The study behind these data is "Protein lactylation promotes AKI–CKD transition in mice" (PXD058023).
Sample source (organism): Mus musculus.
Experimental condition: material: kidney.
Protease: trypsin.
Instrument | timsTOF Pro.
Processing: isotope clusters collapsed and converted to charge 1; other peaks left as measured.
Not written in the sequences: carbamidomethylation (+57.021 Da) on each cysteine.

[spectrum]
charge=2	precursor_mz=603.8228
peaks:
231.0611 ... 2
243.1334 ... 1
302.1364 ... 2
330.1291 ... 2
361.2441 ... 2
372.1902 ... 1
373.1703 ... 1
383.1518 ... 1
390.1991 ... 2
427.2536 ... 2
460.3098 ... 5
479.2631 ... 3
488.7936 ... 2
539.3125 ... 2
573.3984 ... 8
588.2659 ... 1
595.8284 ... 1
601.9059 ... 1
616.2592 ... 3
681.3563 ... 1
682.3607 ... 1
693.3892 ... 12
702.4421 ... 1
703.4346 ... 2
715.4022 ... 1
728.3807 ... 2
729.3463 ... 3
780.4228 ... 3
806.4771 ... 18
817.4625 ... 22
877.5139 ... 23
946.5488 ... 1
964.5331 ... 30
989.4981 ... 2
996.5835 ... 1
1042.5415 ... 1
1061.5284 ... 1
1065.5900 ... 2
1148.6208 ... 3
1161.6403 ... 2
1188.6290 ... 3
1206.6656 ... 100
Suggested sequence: DDVALK[+86.0368]NFAK
Est. probability: 90%
Modifications: hydroxyisobutyrylation on K6
Monoisotopic mass: 1205.6292 Da
Error: +1.5 ppm
Intensity explained: 25%
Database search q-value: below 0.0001
Species: Mus musculus
Residues whose order the peaks leave open: N7-F8, A9-K10
Fragment ions:
479.2631: y4+
693.3892: y5+
806.4771: y6+
877.5139: y7+
488.7936: y8++
231.0611: b2+
330.1291: b3+
728.3807: b6+
989.4981: b8+
383.1518: b4-H2O+
302.1364: a3+